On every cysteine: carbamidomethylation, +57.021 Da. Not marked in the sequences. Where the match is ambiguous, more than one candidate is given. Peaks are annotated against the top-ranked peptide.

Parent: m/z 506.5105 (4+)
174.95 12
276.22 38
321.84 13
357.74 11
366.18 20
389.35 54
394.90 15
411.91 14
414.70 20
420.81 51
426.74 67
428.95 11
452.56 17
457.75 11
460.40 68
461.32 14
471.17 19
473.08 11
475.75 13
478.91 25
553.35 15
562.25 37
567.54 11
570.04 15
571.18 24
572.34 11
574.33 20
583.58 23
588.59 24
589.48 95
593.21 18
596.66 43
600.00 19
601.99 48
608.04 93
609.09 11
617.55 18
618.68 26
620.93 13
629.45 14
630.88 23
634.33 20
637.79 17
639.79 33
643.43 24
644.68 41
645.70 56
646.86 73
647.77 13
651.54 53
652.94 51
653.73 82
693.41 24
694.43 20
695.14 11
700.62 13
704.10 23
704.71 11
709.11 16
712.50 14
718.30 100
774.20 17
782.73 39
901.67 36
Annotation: 276.22 is y(2), 389.35 is y(3), 460.40 is y(4), 589.48 is y(5), 562.25 is y(9)++, 618.68 is y(10)++, 646.86 is y(11)++, 704.10 is y(12)++, 608.04 is y(15)+++, 651.54 is y(16)+++, 394.90 is b(7)++, 653.73 is b(11)++, 782.73 is b(13)++, 709.11 is b(12)-H2O++, 718.30 is b(12)++ or y(6), 461.32 is y(4) M+1
Peptide call: AMREENGLKYIEEAIEK
Estimated probability: 99%
Could also be: nothing close
Mods: none | Formula: C87H143N23O30S | Share of listed intensity explained: 44% | Cleavages seen: 11 of 16 | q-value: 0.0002 | Protein's organism: Bos taurus | Residues the ladder does not order: R3-E5, K9-I11, E16-K17

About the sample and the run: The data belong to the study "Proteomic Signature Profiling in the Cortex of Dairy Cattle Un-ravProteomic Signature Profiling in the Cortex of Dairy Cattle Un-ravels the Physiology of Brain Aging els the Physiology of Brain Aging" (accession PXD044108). Sample from Bos taurus. The sample was digested using trypsin. MS2 spectra: CID, acquired on LTQ Orbitrap. Fragments were measured at unit resolution, so match them within 0.5 m/z.